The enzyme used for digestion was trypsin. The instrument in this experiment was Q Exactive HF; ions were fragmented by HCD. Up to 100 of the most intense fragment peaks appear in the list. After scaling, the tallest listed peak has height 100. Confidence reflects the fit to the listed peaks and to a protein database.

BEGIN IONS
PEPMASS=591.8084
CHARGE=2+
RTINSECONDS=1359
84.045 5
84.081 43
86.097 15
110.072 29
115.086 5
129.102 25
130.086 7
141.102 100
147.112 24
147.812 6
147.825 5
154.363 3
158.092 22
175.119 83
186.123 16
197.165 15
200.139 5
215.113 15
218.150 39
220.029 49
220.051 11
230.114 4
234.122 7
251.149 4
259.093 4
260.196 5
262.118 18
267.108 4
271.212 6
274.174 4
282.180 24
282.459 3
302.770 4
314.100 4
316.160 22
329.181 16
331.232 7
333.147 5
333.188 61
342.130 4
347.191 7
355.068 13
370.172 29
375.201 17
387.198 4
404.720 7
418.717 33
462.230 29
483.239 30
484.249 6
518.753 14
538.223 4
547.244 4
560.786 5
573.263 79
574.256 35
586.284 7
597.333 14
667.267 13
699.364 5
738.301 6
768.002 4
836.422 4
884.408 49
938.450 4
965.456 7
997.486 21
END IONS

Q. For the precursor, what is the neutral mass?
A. Taking the proton mass 1.00728 off the m/z and then multiplying by 2 gives 1181.602 Da.

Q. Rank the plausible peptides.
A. K[+57.0215]LGDDLHEAK (85%) / [+57.0215]-KLGDDLHEAK (5%)
These differ only in where the modification sits.

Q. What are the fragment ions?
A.
| m/z | ion |
|---|---|
| 84.045 | immonium E-H2O |
| 84.081 | immonium K-NH3 |
| 86.097 | immonium L/I |
| 110.072 | immonium H |
| 129.102 | y1-H2O |
| 130.086 | y1-NH3 |
| 147.112 | y1 |
| 200.139 | y2-H2O |
| 218.150 | y2 |
| 271.212 | a2 |
| 282.180 | b2-NH3 |
| 329.181 | y3-H2O |
| 347.191 | y3 |
| 418.717 | b7 2+ |
| 483.239 | b8 2+ |
| 484.249 | y4 |
| 518.753 | b9 2+ |
| 586.284 | b5 |
| 597.333 | y5 |
| 699.364 | b6 |
| 836.422 | b7 |
| 884.408 | y8 |
| 965.456 | b8 |
| 997.486 | y9 |

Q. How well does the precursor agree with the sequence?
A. A theoretical m/z of 591.8093 puts the error at -1.5 ppm.

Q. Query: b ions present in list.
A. b5, b6, b7, b8 and b9.

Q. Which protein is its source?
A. Paramyosin, long form (Prm, P35415), residues 433 to 442.

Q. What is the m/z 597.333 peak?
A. m/z 597.333 represents y5, namely the last 5 residues (LHEAK), charge 1+.